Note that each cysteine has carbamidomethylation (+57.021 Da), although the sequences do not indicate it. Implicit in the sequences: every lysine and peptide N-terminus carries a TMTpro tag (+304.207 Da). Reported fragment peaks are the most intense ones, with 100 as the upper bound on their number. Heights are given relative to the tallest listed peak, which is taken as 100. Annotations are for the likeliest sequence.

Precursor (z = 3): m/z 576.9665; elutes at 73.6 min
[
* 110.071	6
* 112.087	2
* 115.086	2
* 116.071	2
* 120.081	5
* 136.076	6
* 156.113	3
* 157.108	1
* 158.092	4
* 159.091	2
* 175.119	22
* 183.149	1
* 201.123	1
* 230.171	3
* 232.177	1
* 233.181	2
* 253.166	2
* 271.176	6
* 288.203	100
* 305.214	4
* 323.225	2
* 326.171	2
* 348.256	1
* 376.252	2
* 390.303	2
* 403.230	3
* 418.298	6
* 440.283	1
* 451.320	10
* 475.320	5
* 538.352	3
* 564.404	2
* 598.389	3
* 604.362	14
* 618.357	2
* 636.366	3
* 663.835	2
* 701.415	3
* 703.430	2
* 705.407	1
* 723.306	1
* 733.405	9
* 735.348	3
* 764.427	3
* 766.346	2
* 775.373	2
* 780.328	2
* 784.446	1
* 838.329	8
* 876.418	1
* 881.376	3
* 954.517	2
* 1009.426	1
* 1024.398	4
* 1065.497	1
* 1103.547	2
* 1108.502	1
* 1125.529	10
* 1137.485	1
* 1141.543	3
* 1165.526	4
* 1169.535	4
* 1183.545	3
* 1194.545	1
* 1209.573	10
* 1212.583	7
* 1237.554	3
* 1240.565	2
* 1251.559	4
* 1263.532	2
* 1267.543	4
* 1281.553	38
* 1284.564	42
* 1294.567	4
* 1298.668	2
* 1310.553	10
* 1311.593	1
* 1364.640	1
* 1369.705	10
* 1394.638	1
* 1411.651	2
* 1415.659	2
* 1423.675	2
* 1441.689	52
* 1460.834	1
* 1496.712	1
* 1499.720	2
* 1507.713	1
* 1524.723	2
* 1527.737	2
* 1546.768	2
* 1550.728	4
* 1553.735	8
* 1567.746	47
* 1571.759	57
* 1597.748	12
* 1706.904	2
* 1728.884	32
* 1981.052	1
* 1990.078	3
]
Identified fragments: no assignments
Top hit: not identified
Precursor neutral mass: 1727.878 Da

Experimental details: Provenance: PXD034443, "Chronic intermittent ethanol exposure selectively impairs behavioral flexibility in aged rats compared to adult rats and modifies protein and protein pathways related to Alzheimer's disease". The analysed material came from Rattus norvegicus. Sample details: material: hippocampus; time: aged (70 weeks old at start); tmt mix: ethanol gavage and water gavage rats; fraction: 20. Proteolysis: trypsin. The peptides were measured on Q Exactive HF.